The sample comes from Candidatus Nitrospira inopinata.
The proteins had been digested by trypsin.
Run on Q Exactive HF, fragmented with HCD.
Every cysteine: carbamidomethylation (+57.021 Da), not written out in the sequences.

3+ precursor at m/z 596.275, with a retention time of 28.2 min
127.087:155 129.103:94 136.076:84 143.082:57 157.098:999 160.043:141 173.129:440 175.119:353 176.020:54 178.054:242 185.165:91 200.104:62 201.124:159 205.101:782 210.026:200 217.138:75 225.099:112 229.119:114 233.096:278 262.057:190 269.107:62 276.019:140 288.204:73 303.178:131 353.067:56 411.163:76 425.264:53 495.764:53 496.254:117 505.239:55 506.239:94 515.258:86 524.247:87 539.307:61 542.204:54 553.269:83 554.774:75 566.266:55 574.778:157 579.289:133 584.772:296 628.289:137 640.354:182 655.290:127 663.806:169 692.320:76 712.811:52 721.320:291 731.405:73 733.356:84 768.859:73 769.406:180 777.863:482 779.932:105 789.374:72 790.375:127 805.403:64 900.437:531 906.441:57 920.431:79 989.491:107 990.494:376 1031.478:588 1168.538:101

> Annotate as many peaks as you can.
mz,ion
175.119,y1
288.204,y2
425.264,y3
539.307,y4
640.354,y5
900.437,y7
1031.478,y8
1168.538,y9
584.772,y9^2+
628.289,y10^2+
663.806,y11^2+
721.320,y12^2+
777.863,y13^2+
233.096,b2
655.290,y11-NH3^2+
712.811,y12-NH3^2+
768.859,y13-H2O^2+
205.101,a2
201.124,internal-LD-CO
225.099,internal-SH
229.119,internal-LD
269.107,internal-HM
411.163,internal-DASH

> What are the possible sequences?
#1 TMLDASHMMETNHIR (99%)

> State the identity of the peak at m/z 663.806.
m/z 663.806 represents y11^2+, namely the last 11 residues (ASHMMETNHIR), charge 2+.

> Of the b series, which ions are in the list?
b2.

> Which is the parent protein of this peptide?
CBS domain-containing protein (NITINOP_0591, A0A0S4KQX0), residues 122 to 136.